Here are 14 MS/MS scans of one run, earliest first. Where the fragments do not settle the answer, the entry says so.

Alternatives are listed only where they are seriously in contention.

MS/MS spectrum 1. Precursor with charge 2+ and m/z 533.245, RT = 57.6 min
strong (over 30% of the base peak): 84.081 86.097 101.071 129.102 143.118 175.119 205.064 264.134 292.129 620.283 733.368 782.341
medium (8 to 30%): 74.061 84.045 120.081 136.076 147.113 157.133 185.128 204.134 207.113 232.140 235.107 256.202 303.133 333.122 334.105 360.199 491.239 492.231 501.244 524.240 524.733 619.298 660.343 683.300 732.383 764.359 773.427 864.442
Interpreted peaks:
84.05  imm. Q-NH3
86.10  imm. L/I
101.07  imm. Q
175.12  y1
205.06  b2
232.14  y2
333.12  b3
360.20  y3
491.24  y4
501.24  precursor-CH4SO++
524.24  precursor-H2O++
524.73  precursor-NH3++
620.28  y5
733.37  y6
Peptide call: M[Oxidation]GQIQ[Deamidated]MQGR
Probability: 0.55
Alternatives: M[Oxidation]GQ[Deamidated]IQMQGR 0.40

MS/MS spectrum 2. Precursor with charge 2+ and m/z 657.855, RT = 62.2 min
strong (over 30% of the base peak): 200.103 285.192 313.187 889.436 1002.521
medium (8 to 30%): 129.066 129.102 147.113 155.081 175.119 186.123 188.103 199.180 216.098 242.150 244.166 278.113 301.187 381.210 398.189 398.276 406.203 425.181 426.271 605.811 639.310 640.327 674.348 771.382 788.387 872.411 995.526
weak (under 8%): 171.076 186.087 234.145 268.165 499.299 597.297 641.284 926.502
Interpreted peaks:
129.07  b2
129.10  y1-H2O
147.11  y1
188.10  internal TN-CO
200.10  b3
216.10  internal TN
242.15  internal GAL
244.17  y2
285.19  a4
313.19  b4
398.28  a5
426.27  b5
674.35  y6
788.39  y7
872.41  y8-NH3
889.44  y8
1002.52  y9
Peptide call: AGALITNTNSQPK
Probability: 0.99

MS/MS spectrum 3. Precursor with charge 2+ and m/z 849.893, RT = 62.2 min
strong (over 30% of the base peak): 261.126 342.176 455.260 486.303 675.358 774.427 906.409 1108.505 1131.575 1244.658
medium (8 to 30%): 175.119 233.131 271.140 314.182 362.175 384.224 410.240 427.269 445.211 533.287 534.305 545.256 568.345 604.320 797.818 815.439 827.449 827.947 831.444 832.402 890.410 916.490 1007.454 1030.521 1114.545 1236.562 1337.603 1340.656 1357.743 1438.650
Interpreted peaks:
175.12  y1
233.13  a2
261.13  b2
362.18  b3
445.21  b4-H2O
906.41  y9
1007.45  y10
1108.51  y11
1236.56  y12
1337.60  y13
1438.65  y14
Peptide call: M[Oxidation]LTTQTTPAGM[Dioxidation]SAANR
Probability: 0.40

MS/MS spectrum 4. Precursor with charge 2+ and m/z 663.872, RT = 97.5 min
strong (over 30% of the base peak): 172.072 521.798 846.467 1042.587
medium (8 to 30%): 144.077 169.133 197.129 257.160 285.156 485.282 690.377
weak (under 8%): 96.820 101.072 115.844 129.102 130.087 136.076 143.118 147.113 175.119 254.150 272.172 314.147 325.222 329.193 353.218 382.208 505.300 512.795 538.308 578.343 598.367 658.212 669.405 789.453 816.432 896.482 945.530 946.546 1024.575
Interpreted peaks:
101.07  imm. Q
129.10  y1-H2O
130.09  y1-NH3
144.08  a2
147.11  y1
169.13  internal PV-CO
172.07  b2
197.13  internal PV
254.15  internal PVG
257.16  a3
285.16  b3
353.22  internal PVGV
382.21  b4
505.30  y5
512.80  y11-H2O++
521.80  y11++
578.34  y12++
690.38  y7
789.45  y8
846.47  y9
945.53  y10
1024.58  y11-H2O
1042.59  y11
Peptide call: [Carbamidomethyl]-GGIPVGVGQGTTVK
Probability: 0.70

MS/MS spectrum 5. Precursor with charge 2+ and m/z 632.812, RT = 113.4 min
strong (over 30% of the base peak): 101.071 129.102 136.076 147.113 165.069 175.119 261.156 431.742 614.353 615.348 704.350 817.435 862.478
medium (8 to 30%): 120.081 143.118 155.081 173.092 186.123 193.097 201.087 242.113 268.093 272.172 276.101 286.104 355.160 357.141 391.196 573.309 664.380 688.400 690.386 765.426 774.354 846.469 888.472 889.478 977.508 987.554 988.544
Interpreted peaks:
101.07  imm. Q
175.12  y1
286.10  b3-H2O
357.14  b4-H2O
573.31  y5
704.35  y6
817.44  y7
888.47  y8
889.48  y8 iso1
Peptide call: DSTAALMQAAQR selected as M+2
Probability: 0.90

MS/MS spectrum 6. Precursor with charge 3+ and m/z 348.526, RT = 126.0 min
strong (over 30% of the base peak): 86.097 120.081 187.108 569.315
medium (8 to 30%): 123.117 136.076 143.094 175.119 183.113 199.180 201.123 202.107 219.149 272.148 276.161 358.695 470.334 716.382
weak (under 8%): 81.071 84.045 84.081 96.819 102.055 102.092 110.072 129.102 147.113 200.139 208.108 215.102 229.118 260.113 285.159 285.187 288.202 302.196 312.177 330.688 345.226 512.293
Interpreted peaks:
86.10  imm. L/I
110.07  imm. H
120.08  imm. F
175.12  y1
187.11  internal DV-CO
201.12  a2
215.10  internal DV
229.12  b2
285.16  y5++
312.18  y2
358.70  y6++
512.29  y4
569.32  y5
716.38  y6
Peptide call: LDVFGSIHR
Probability: 0.99

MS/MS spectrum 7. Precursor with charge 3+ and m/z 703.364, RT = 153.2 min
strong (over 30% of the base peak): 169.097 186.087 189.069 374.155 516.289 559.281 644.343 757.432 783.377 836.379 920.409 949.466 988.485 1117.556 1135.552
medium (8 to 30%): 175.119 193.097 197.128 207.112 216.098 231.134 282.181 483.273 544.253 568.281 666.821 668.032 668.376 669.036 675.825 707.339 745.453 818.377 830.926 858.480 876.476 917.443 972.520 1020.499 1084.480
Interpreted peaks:
186.09  b2
745.45  y7
830.93  y16++
Peptide call: ANLFTSHASTTTQ[Deamidated]TAAEILK selected as M+2
Probability: 0.40
Alternatives: ATKFPSFSQGLAQDPTTRR 0.10

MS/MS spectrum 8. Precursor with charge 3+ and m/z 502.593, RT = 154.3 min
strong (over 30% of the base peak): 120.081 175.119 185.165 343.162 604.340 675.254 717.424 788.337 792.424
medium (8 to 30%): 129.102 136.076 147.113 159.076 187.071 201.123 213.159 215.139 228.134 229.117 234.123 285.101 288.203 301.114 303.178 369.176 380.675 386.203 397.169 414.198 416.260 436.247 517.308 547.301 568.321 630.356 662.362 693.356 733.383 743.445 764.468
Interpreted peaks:
120.08  imm. F
175.12  y1
201.12  internal IS
215.14  internal TL
229.12  internal DI
285.10  b2
303.18  y2
416.26  y3
517.31  y4
604.34  y5
675.25  b5
717.42  y6
788.34  b6
Peptide call: M[Oxidation]HFQDIISTLQR selected as M+1
Probability: 0.95

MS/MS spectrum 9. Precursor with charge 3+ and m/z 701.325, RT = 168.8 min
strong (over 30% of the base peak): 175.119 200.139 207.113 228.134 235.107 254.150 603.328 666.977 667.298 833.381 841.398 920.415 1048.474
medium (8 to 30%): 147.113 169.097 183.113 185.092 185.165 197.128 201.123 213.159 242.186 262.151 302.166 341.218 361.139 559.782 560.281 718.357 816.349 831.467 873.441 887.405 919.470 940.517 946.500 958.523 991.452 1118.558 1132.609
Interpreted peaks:
175.12  y1
207.11  a2
235.11  b2
262.15  y2
302.17  y5++
603.33  y5
718.36  y6
816.35  y7-NH3
833.38  y7
920.42  y8
991.45  y9
1048.47  y10
Peptide call: AYLDQTVN[Deamidated]FGASDDPMISR selected as M+1
Probability: 0.65
Alternatives: AYLDQ[Deamidated]TVNFGASDDPMISR selected as M+1 0.15; AYLDQTVNFGASDDPMISR selected as M+2 0.10

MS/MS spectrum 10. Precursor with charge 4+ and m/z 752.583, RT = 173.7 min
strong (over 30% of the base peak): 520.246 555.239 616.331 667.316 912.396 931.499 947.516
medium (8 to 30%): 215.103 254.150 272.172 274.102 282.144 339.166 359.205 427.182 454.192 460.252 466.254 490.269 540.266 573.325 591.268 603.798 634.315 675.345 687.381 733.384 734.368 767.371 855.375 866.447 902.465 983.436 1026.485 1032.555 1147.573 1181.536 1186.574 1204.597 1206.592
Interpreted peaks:
490.27  b5
520.25  y5
591.27  y12++
667.32  y6
767.37  b7
855.38  y8
866.45  b8
912.40  y9
983.44  y10
1181.54  y12
Peptide call: FTAAVNYVADAGEAENSDPTAGGMFGSNSR selected as M+1
Probability: 0.75
Alternatives: FTAAVNYVADAGEAEN[Deamidated]SDPTAGGMFGSNSR 0.10

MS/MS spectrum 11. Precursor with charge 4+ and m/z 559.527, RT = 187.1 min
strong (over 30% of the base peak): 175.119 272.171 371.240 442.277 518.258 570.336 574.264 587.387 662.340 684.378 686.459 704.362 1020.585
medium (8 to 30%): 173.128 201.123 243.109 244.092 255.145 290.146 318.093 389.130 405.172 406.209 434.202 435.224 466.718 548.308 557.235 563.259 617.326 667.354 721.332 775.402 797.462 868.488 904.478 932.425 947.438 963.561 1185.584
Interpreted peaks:
173.13  internal TV-CO
175.12  y1
201.12  internal TV
243.11  internal NQ
255.15  y2-NH3
272.17  y2
318.09  internal DSD
371.24  y3
389.13  internal DSDA
442.28  y4
557.24  b6-NH3
570.34  y5
574.26  b6
667.35  y6-NH3
684.38  y6
721.33  b7
797.46  y7
932.43  b9-H2O
1185.58  y11
Peptide call: AAGM[Oxidation]NLFQTVDSDALNQAVPR selected as M+1
Probability: 0.99

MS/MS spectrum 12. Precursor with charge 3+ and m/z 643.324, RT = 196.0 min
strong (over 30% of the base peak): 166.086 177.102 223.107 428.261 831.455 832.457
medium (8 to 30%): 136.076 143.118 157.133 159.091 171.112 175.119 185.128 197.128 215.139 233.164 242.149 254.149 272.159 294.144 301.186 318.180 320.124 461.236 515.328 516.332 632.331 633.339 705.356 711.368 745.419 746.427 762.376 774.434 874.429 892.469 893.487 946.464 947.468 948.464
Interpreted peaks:
143.12  a2
159.09  imm. W
171.11  b2
461.24  y4
705.36  y6
762.38  y7
948.46  y8
Peptide call: GIGEDPVLQAWGPFN[Deamidated]QAK
Probability: 0.55
Alternatives: GIGEDPVLQAWGPFNQ[Deamidated]AK 0.20

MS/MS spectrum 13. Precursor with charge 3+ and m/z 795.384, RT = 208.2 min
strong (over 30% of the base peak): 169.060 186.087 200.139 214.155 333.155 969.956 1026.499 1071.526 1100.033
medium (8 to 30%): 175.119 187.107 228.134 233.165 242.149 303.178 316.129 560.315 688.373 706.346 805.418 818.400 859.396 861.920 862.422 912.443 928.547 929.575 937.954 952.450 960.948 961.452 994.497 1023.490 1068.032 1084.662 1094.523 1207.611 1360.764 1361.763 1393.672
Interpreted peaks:
169.06  b2-NH3
175.12  y1
186.09  b2
187.11  internal VS
316.13  b3-NH3
333.16  b3
706.35  y6
805.42  y7
818.40  y15++
861.92  y16++
862.42  y16++ iso1
912.44  y17++
937.95  y18-CH4SO++
952.45  y8
960.95  y18-H2O++
961.45  y18-H2O++ iso1
969.96  y18++
994.50  y19-CH4SO++
1023.49  y9
1026.50  y19++
1068.03  y20-CH4SO++
1094.52  y10
1100.03  y20++
1207.61  y11
1393.67  y13
Peptide call: GQFIS[Formyl]TSEIDALAAM[Oxidation]VSDSNKR
Probability: 0.85

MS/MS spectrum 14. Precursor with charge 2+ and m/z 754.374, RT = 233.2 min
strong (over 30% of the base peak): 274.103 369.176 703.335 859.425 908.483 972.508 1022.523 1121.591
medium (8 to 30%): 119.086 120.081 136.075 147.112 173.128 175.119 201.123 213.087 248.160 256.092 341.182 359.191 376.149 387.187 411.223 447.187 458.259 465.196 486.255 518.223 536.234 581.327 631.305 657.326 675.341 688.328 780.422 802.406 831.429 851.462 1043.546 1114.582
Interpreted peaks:
136.08  imm. Y
175.12  y1
213.09  b2-H2O
256.09  internal TGS[Formyl]-H2O
274.10  internal TGS[Formyl]
376.15  b3-H2O
447.19  b4-H2O
465.20  b4
518.22  b5-H2O
536.23  b5
631.31  b6-H2O
688.33  b7-H2O
703.34  y7
802.41  y8
859.43  y9
972.51  y10
1043.55  y11
1114.58  y12
Peptide call: ETYAALGVPTGS[Formyl]ASR
Probability: 0.30
Alternatives: ETYAALGVPTGSAS[Formyl]R 0.30; ETYAALGVPT[Formyl]GSASR 0.20

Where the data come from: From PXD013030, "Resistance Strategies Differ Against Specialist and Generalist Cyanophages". Conditions of this sample: organism: Synechococcus; treatment: uninfected. Enzyme used for proteolysis: trypsin. Acquisition details: instrument Q Exactive, fragmentation HCD.